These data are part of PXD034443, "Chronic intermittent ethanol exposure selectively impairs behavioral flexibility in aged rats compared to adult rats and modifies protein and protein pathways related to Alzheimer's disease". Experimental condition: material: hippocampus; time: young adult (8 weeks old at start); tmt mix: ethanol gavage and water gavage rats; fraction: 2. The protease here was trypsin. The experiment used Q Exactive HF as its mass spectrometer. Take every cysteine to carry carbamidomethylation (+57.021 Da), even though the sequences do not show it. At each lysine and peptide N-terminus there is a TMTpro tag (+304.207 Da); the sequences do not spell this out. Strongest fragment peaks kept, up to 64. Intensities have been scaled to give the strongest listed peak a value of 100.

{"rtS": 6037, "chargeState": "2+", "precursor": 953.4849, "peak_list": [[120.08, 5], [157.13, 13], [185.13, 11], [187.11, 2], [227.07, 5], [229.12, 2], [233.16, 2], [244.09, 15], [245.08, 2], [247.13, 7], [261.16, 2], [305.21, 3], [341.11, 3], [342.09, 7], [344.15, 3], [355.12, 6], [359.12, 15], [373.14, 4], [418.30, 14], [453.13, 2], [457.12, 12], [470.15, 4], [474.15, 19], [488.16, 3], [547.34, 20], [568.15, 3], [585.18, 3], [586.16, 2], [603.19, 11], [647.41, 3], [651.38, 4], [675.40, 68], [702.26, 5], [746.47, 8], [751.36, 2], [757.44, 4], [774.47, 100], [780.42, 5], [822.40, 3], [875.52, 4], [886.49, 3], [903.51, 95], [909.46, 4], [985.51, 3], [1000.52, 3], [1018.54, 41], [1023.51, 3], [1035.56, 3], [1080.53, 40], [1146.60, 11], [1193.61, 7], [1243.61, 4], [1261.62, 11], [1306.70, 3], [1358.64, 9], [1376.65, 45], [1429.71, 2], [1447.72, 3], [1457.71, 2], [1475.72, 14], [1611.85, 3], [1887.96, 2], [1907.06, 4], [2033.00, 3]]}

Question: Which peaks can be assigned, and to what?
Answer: 247.13: y_2; 418.30: b_1; 547.34: b_2; 675.40: b_3; 774.47: b_4; 903.51: b_5; 1018.54: b_6; 1146.60: b_7; 1261.62: b_8; 1376.65: b_9; 1475.72: b_10; 229.12: y_2-H2O; 757.44: b_4-NH3; 886.49: b_5-NH3; 1000.52: b_6-H2O; 1243.61: b_8-H2O; 1358.64: b_9-H2O; 1457.71: b_10-H2O; 647.41: a_3; 746.47: a_4; 875.52: a_5; 1447.72: a_10; 157.13: int(IA-CO); 185.13: int(IA); 227.07: int(ED-H2O); 244.09: int(DQ); 245.08: int(ED); 344.15: int(VED); 355.12: int(EDQ-H2O); 359.12: int(DQD); 373.14: int(EDQ); 474.15: int(DQDD); 488.16: int(EDQD); 305.21: cleaved tag

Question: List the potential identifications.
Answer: LEQVEDQDDVIALD
ID confidence: very high